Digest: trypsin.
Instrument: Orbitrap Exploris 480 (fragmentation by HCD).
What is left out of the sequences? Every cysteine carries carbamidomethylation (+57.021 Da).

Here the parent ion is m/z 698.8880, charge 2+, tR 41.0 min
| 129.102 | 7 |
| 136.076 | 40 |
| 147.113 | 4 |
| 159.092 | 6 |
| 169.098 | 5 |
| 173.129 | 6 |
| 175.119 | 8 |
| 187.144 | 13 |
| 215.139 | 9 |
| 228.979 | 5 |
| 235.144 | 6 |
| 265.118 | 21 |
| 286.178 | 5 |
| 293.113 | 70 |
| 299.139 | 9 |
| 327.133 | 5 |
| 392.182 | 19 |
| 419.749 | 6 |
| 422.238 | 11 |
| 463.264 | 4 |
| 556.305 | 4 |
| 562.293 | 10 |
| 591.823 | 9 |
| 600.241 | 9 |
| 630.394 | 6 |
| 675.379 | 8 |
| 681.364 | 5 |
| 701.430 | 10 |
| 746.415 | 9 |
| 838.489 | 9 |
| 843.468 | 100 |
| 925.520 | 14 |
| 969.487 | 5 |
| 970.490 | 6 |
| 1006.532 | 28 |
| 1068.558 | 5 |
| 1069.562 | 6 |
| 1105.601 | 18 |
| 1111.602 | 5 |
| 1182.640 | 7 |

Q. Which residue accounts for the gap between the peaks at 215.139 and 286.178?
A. The spacing of 71.039 matches alanine (A), whose residue mass is 71.037.

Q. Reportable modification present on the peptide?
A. No.

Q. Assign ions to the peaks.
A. 175.12 is y1; 630.39 is y6; 701.43 is y7; 838.49 is y8; 419.75 is y8^2; 925.52 is y9; 463.26 is y9^2; 1111.60 is y10; 556.31 is y10^2; 1182.64 is y11; 591.82 is y11^2; 215.14 is b2; 286.18 is b3; 187.14 is a2; 159.09 is imm. W

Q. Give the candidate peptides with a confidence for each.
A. TIAWSHASLAAIR 0.99

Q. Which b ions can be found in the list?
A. b2 and b3.

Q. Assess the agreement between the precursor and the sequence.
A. Theoretical m/z = 698.8884, thus error = -0.6 ppm.